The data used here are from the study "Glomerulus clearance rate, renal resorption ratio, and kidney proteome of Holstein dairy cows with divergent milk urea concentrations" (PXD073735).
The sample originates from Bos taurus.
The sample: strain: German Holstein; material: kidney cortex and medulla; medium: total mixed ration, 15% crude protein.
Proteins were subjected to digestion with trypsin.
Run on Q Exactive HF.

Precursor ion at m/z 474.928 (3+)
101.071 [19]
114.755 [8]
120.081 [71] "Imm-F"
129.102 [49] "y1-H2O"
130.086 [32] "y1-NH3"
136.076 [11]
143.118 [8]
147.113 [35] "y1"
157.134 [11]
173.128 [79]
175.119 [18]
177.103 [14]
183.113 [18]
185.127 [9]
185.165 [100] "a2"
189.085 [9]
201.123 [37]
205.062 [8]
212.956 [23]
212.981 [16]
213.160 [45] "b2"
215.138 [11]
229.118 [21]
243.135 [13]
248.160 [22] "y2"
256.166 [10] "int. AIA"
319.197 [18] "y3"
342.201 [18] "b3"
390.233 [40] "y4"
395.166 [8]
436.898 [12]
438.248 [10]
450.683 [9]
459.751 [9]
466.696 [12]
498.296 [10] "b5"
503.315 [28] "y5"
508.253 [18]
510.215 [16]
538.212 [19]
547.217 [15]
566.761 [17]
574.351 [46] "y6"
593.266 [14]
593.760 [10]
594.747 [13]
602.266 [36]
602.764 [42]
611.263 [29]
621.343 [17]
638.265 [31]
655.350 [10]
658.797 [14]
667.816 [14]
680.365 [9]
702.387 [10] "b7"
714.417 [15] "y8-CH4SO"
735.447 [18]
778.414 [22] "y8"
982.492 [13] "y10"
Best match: VLEVGFGM[Oxidation]AIAATK
Assignment confidence: 0.99
Mods: oxidation on M8; Monoisotopic mass: 1421.7588 Da; Matched intensity: 44%; Bonds covered: 12 of 13; Source protein: Guanidinoacetate N-methyltransferase (GAMT, Q2TBQ3); Residues: 64-77; Organism: Bos taurus; Observed mass: 1421.762 Da; Residues whose order the peaks leave open: V1-L2